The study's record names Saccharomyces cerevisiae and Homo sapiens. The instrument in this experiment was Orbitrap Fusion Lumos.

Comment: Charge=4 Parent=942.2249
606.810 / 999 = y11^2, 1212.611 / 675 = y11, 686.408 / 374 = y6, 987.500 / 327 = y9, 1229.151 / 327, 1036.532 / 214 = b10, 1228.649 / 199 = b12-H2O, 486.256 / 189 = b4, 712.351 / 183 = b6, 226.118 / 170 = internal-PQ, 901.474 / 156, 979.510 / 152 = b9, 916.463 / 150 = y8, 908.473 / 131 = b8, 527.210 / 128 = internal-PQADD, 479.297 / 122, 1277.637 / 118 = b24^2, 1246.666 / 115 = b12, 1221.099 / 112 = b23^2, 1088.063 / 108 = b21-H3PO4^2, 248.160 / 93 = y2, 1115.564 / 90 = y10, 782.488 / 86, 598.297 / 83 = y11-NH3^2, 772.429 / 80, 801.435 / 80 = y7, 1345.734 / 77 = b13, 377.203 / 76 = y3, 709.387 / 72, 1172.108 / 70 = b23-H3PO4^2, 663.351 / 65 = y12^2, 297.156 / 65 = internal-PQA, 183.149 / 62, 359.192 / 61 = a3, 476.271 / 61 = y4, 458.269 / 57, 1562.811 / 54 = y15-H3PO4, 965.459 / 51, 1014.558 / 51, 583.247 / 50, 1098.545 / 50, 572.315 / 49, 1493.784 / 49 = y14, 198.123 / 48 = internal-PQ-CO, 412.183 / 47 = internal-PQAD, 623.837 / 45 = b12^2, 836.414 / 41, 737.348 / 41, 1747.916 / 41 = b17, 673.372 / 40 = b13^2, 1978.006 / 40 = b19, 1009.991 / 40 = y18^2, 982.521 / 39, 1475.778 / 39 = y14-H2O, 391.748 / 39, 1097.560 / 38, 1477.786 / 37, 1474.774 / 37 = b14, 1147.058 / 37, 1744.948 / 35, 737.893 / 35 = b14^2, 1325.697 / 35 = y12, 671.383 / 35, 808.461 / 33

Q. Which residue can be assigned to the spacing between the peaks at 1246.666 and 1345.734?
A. Taking the difference yields 99.068, in agreement with valine (V), residue mass 99.068.

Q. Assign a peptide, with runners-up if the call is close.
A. {"KEEVPEPVAGPIVESSVTEKS(ph)PALPQADDPIVETK": "90%"}

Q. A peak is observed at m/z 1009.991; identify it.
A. m/z 1009.991 is due to y18^2, that is, the last 18 residues (TEKSPALPQADDPIVETK), charge 2+.

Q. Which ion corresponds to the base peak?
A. At m/z 606.810: y11^2, corresponding to the last 11 residues (PQADDPIVETK), charge 2+.

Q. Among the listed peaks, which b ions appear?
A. b4, b6, b8, b9, b10, b12, b13, b14, b17, b19, b23 and b24.